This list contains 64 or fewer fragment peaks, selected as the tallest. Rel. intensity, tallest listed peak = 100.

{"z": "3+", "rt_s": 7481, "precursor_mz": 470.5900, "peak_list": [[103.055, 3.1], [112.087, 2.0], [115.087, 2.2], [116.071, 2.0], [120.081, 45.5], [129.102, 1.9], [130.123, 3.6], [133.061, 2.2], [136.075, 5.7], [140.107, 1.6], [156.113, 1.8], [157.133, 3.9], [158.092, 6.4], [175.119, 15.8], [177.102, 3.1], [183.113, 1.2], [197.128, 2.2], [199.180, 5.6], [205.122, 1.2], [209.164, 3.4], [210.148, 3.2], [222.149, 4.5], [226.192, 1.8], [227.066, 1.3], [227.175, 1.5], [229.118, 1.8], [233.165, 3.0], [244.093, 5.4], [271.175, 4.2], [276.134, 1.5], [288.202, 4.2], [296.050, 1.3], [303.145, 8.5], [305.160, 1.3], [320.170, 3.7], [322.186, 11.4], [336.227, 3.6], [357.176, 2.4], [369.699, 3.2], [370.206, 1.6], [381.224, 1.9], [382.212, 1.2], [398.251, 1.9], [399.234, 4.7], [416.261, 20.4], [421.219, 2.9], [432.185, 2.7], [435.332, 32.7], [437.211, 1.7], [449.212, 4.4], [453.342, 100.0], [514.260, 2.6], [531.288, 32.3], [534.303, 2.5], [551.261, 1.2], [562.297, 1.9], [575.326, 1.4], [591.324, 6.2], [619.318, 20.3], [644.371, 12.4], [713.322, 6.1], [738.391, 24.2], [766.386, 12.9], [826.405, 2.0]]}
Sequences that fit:
1. YRELGFLDQLR | 99%
Calculated mass: 1408.7463 Da | Precursor mass error: +1.3 ppm | Matched intensity: 53% | Protein match: EGF domain-specific O-linked N-acetylglucosamine transferase (EOGT, Q5NDL2) | Residues: 404-414 | Neutral mass: 1408.748 Da
Assigned peaks: y1 +R at 175.119, y2 +L at 288.202, y3 +Q at 416.261, y4 +D at 531.288, y5 +L at 644.371, b2 +YR at 320.170, b3 +E at 449.212, b4 +L at 562.297, b5 +G at 619.318, b6 +F at 766.386, y1-NH3 at 158.092, y2-NH3 at 271.175, y3-H2O at 398.251, y3-NH3 at 399.234, y4-NH3 at 514.260, b2-NH3 at 303.145, b3-NH3 at 432.185, a3 at 421.219, a4 at 534.303, a5 at 591.324, a6 at 738.391, internal LD at 229.118, internal DQ at 244.093, internal LDQ at 357.176, Imm-R-NH3 at 112.087, Imm-F at 120.081, Imm-Y at 136.075

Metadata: Species sampled: Homo sapiens. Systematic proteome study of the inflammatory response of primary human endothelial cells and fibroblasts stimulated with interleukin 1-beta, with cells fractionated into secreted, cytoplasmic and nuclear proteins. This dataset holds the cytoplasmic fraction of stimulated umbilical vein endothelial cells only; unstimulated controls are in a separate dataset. Cleaved with trypsin. Peptides were fragmented with HCD.